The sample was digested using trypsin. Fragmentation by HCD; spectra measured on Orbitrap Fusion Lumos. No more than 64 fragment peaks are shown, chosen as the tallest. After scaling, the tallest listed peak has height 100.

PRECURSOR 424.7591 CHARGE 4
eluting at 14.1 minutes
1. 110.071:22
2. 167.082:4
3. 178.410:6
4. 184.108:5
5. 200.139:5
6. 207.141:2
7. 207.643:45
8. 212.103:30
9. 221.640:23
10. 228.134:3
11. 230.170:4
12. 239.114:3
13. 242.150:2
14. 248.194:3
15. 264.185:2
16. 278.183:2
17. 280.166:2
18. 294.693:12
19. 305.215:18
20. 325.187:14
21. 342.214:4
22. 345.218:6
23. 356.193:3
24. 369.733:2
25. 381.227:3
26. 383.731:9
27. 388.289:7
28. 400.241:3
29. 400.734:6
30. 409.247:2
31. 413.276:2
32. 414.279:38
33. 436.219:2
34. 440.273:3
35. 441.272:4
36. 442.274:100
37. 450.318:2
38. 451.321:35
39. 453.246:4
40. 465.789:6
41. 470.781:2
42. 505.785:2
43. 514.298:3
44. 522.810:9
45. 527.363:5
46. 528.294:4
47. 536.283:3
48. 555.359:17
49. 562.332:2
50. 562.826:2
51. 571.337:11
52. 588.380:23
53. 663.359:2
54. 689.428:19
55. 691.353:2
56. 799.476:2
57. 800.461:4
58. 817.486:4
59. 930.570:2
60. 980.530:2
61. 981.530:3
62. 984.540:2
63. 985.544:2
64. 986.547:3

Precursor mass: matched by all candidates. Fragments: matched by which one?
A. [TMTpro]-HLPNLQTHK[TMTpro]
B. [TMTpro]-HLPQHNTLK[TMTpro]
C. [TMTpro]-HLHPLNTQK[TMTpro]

The answer is A. Matched b and y ion counts: 18 for A, 8 for B and 7 for C.

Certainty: 99%
Peaks accounted for: 110.071 -> Imm-H | 184.108 -> internal PN-CO | 200.139 -> internal NL-CO | 212.103 -> internal PN | 221.640 -> b1++ | 228.134 -> internal NL | 239.114 -> internal TH | 242.150 -> internal LQ | 278.183 -> b2++ | 294.693 -> y2++ | 305.215 -> intact tag | 325.187 -> internal LPN | 345.218 -> y3++ | 356.193 -> internal NLQ | 381.227 -> y7+++ | 383.731 -> b4++ | 400.241 -> y4-H2O++ | 400.734 -> y4-NH3++ | 409.247 -> y4++ | 414.279 -> a1 | 440.273 -> b5++ | 442.274 -> b1 | 451.321 -> y1 | 453.246 -> internal PNLQ | 465.789 -> y5++ | 514.298 -> y6-NH3++ | 522.810 -> y6++ | 527.363 -> a2 | 555.359 -> b2 | 562.332 -> y7-H2O++ | 562.826 -> y7-NH3++ | 571.337 -> y7++ | 588.380 -> y2 | 689.428 -> y3 | 691.353 -> internal PNLQTH | 799.476 -> y4-H2O | 800.461 -> y4-NH3 | 817.486 -> y4 | 930.570 -> y5